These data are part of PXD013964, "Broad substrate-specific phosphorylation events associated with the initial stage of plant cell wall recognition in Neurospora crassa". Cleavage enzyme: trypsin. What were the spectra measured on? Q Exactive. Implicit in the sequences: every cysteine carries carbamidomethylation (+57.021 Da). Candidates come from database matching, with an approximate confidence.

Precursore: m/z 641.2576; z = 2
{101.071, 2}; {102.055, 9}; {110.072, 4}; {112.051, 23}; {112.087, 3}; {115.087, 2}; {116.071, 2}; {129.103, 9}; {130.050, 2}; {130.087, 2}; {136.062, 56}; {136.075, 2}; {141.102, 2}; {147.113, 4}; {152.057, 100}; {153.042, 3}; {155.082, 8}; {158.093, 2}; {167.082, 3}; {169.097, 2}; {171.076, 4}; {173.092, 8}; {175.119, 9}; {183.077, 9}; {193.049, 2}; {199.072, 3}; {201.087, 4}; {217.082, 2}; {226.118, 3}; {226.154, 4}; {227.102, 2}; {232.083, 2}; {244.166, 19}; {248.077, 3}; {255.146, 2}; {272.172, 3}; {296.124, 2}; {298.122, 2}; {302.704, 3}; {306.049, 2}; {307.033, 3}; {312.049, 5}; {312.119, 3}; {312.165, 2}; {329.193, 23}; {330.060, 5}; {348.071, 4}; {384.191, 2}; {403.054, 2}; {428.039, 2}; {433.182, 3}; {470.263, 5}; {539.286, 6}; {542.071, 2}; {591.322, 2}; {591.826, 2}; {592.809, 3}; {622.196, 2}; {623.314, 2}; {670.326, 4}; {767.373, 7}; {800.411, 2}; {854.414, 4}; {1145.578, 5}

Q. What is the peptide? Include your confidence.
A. {"EAESPMS[Phospho]PEPK": "almost certain"}

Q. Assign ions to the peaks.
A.
102.055 a1
129.103 y1-18
130.087 y1-17
147.113 y1
173.092 a2
183.077 b2-18
201.087 b2
226.154 y2-18
244.166 y2
312.119 b3-18
384.191 y7-98^2
433.182 y7^2
470.263 y4
539.286 y5-98
622.196 int. PMS[Phospho]PE
670.326 y6-98
767.373 y7-98
854.414 y8-98